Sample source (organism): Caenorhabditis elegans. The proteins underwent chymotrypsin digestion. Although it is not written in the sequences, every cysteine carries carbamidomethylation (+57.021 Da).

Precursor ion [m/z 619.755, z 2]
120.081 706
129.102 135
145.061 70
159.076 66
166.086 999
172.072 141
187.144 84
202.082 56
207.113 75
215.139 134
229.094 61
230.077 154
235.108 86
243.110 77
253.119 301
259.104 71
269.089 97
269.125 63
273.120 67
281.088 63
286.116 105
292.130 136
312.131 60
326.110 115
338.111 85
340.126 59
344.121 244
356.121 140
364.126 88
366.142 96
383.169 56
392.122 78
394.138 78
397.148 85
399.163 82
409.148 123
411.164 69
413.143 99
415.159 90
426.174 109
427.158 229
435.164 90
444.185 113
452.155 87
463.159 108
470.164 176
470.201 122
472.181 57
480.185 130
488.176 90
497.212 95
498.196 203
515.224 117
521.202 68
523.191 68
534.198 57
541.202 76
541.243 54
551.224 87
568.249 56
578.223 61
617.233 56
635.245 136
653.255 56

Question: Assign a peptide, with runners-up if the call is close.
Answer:
  ASNGNAAGGGGDGSF, secure, 99%

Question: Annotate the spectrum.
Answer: imm F 120.081, internal GS 145.061, b2 159.076, y1 166.086, internal NG 172.072, internal SN 202.082, internal GGGG 229.094, internal GGD 230.077, y2-H2O 235.108, internal GNA 243.110, y2 253.119, internal SNG 259.104, b3 273.120, internal NGN 286.116, y3-H2O 292.130, b4-H2O 312.131, b5-H2O 426.174, b5-NH3 427.158, b5 444.185, b6-H2O 497.212, b6-NH3 498.196, b6 515.224, y6-H2O 521.202, b7-H2O 568.249, y7-H2O 578.223, y8-H2O 635.245, y8 653.255

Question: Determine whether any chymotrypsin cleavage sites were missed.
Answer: No missed cleavages.

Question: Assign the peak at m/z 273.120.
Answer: The ion at m/z 273.120 is b3, corresponding to the first 3 residues (ASN), charge 1+.

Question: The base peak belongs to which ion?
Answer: The peak at m/z 166.086 is assigned to y1, which represents the last residue (F), charge 1+.

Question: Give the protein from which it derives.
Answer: Synaptonemal complex protein 4 (syp-4, Q9N5K3), residues 565 to 579.